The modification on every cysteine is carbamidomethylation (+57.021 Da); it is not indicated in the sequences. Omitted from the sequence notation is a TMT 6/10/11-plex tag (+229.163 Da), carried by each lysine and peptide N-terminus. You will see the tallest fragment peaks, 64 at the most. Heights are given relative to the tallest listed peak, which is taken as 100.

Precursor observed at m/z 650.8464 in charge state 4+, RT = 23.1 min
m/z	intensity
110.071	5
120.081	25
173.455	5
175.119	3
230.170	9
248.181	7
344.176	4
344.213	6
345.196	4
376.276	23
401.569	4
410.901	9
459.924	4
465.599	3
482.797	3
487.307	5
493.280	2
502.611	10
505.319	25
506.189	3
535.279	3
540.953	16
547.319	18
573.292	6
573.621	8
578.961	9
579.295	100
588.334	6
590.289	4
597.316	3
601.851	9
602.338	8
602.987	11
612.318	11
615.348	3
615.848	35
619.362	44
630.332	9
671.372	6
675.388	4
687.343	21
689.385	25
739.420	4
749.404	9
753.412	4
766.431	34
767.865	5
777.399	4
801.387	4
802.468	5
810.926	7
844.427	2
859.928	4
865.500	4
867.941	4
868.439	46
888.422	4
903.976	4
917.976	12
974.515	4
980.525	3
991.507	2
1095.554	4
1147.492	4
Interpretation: DVYKEHFQDDVFNEK
P(correct): 99%
Formula: C110[13C]12H181N24[15N]3O35; Monoisotopic mass: 2599.3527 Da; Matched intensity: 72%; Protein's organism: Homo sapiens; Measured neutral mass: 2599.356 Da; Order taken from the database: V2-K4
Marked peaks:
110.071,imm H
120.081,imm F
230.170,tag ion
345.196,b1
376.276,y1
410.901,b6(3+)
459.924,b7(3+)
482.797,b4(2+)
487.307,y2-18
502.611,b8(3+)
505.319,y2
506.189,internal FQDD
540.953,b9(3+)
547.319,b5(2+)
579.295,b10(3+)
602.338,y3-17
615.848,b6(2+)
619.362,y3
689.385,b7(2+)
749.404,y4-17
753.412,b8(2+)
766.431,y4
810.926,b9(2+)
859.928,b10-17(2+)
865.500,y5
868.439,b10(2+)
917.976,b11(2+)
980.525,y6
991.507,b12(2+)
1095.554,y7
Probable second peptide in the scan: NPFTLGDSSNPGQTER/3 at m/z 650.33, with y1 175.119, b3 588.334, y5 590.289, y6 687.343, y7 801.387, b5 802.468, y8 888.422, b7 974.515, y11 1147.492

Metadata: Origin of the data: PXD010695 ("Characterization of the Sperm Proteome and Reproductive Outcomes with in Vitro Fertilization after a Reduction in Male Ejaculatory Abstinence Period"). This sample is of Homo sapiens origin. Sample conditions: material: sperm from semen; clinical group: normal. Digested with trypsin. The spectra come from Orbitrap Fusion, and fragmentation was by HCD.